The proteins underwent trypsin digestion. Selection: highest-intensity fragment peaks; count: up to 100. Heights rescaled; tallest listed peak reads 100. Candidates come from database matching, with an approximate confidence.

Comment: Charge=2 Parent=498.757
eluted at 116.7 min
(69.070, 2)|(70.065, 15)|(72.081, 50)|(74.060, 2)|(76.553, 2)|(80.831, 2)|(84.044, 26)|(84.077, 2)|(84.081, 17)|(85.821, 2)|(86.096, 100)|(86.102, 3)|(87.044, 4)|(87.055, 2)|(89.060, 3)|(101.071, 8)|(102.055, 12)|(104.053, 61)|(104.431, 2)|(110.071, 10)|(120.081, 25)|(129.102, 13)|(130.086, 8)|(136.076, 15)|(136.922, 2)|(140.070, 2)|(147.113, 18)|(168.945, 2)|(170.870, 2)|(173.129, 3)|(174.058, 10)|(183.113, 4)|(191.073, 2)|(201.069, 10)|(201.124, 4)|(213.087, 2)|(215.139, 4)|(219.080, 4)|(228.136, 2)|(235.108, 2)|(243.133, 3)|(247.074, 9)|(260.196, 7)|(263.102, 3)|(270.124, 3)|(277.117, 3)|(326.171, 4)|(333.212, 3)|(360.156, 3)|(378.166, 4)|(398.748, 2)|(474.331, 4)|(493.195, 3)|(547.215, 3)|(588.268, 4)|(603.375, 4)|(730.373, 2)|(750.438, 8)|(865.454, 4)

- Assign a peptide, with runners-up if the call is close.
  MDFETLIK [0.99]

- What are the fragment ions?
  74.060 → imm. T
84.044 → imm. E-18
84.081 → imm. K-17
86.096 → imm. L/I
102.055 → imm. E
104.053 → imm. M
120.081 → imm. F
129.102 → y1-18
130.086 → y1-17
147.113 → y1
215.139 → int TL
219.080 → a2
235.108 → int DF-28
247.074 → b2
260.196 → y2
263.102 → int DF
277.117 → int FE
360.156 → int FET-18
378.166 → int FET
474.331 → y4
493.195 → int DFET
603.375 → y5
750.438 → y6
865.454 → y7